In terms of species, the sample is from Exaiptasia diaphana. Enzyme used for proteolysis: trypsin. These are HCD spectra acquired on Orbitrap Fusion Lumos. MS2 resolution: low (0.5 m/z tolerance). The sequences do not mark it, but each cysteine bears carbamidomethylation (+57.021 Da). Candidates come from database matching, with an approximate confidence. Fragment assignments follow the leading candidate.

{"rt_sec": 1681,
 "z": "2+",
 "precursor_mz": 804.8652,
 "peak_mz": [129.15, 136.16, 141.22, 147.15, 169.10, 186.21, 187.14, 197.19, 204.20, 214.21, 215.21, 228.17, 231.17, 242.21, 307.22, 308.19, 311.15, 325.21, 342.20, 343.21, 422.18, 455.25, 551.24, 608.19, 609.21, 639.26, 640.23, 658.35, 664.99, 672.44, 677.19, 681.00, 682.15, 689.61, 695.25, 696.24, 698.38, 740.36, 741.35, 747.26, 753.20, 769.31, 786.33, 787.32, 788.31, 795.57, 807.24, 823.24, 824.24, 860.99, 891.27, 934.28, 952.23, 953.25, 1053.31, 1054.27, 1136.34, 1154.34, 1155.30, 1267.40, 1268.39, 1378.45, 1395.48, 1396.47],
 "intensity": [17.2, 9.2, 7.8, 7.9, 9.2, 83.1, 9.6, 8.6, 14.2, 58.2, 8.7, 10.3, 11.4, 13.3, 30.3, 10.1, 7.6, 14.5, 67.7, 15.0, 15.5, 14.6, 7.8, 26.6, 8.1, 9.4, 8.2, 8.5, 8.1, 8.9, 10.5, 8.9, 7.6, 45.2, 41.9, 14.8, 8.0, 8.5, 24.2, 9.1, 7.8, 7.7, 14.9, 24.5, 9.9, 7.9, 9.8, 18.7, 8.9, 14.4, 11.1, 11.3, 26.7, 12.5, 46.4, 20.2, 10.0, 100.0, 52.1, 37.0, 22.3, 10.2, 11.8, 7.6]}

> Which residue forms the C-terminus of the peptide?
Lysine, K.

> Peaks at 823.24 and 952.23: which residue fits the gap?
The observed gap, 128.99, agrees with the residue mass of glutamate (E), 129.04.

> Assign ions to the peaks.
{"147.15": "y1", "307.22": "y2", "422.18": "y3", "551.24": "y4", "608.19": "y5", "695.25": "y6", "823.24": "y7", "952.23": "y8", "1053.31": "y9", "1154.34": "y10", "1267.40": "y11", "1395.48": "y12", "698.38": "y12++", "214.21": "b2", "342.20": "b3", "455.25": "b4", "786.33": "b7", "129.15": "y1-H2O", "677.19": "y6-H2O", "934.28": "y8-H2O", "1136.34": "y10-H2O", "1378.45": "y12-NH3", "197.19": "b2-NH3", "325.21": "b3-NH3", "639.26": "b6-H2O", "769.31": "b7-NH3", "186.21": "a2", "609.21": "y5 isotope", "696.24": "y6 isotope", "824.24": "y7 isotope", "953.25": "y8 isotope", "1054.27": "y9 isotope", "1155.30": "y10 isotope", "1268.39": "y11 isotope", "1396.47": "y12 isotope"}

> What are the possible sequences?
1. NVQITTEQSGEDCK 0.99

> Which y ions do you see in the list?
y1, y2, y3, y4, y5, y6, y7, y8, y9, y10, y11 and y12.